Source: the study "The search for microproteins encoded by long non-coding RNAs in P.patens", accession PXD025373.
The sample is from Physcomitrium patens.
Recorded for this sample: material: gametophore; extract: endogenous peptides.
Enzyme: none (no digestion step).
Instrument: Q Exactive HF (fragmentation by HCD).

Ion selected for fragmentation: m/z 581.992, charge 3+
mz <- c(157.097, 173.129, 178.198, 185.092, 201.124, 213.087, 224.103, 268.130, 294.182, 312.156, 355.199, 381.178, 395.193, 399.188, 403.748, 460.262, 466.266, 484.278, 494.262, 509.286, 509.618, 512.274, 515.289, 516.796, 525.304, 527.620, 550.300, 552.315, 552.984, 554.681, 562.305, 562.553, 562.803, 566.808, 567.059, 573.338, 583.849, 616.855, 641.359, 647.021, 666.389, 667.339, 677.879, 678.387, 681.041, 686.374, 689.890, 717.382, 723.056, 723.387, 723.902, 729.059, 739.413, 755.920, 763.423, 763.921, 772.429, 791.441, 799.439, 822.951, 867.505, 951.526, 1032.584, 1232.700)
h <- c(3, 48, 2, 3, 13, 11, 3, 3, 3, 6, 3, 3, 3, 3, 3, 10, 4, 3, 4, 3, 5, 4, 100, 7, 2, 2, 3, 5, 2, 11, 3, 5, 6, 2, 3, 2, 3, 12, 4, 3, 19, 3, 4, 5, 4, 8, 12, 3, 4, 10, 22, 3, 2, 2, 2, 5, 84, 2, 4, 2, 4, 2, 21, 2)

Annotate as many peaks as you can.
294.18: y2 +KF, 550.30: y5 +AGQ, 403.75: y7++ +KK, 1032.58: y9 +PE, 516.80: y9++, 573.34: y10++ +L, 1232.70: y11 +S, 616.86: y11++, 666.39: y12++ +V, 723.90: y13++ +D, 772.43: y14++ +P, 515.29: y14+++, 552.98: y15+++ +L, 201.12: b2 +SL, 512.27: b5 +PDV, 763.42: y14-H2O++, 763.92: y14-NH3++, 395.19: b4-H2O, 494.26: b5-H2O, 717.38: b14-NH3++, 173.13: a2, 484.28: a5, 185.09: int(PD-CO), 213.09: int(PD), 312.16: int(PDV), 355.20: int(PEK), 399.19: int(PDVS)

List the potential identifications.
SLPDVSLPEKKAGQKF
Certainty: 99%
Other possibilities: none in contention